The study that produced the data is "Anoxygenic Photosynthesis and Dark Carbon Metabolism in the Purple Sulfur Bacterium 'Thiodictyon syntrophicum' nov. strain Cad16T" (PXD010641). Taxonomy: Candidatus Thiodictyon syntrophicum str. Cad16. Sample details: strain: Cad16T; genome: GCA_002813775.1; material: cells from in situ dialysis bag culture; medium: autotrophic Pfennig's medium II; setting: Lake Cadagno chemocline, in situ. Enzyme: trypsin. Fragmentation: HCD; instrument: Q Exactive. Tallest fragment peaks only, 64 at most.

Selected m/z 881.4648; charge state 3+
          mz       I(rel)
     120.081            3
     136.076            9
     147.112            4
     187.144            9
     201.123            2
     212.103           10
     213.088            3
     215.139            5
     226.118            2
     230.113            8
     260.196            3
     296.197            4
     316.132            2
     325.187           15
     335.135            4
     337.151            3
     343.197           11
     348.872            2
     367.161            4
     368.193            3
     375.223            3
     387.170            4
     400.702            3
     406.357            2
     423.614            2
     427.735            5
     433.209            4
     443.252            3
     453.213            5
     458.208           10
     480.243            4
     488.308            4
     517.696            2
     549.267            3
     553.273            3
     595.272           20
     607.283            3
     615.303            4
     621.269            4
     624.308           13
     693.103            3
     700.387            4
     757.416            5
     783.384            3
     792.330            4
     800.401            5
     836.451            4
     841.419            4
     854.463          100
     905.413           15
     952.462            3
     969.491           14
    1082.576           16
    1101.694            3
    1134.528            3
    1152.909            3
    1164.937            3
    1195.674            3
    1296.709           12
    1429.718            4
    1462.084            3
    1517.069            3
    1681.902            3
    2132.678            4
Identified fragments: y1 (147.112), y2 (260.196), y3 (375.223), y4 (488.308), y6 (700.387), y7 (757.416), y8 (854.463), y8++ (427.735), y9 (969.491), y10 (1082.576), y11 (1195.674), y12 (1296.709), b2 (230.113), b3 (343.197), b8 (800.401), b11 (1134.528), y8-H2O (836.451), y9-NH3 (952.462), b2-H2O (212.103), b2-NH3 (213.088), b3-H2O (325.187), b14-H2O (1429.718), internal-TI-CO (187.144), internal-VT (201.123), internal-TI (215.139), internal-PAM(+15.99) (316.132), internal-YGN (335.135), internal-DPGP (367.161), internal-PAM(+15.99)A (387.170), internal-TILD (443.252), internal-PAM(+15.99)AA (458.208), internal-PGPDL (480.243), internal-PGPDLD (595.272), internal-PAM(+15.99)AAY (621.269), immonium Y (136.076)
Rank 1: QTIPAM(+15.99)AAYGNLVTILDPGPDLDLK
Confidence: 99%
Formula: C118H192N28O38S; Monoisotopic mass: 2641.3673 Da; Mass error: +2.0 ppm; Share of listed intensity explained: 74%; Cleavages seen: 15 of 24; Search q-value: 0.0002; Species: Candidatus Thiodictyon; Precursor neutral mass: 2641.373 Da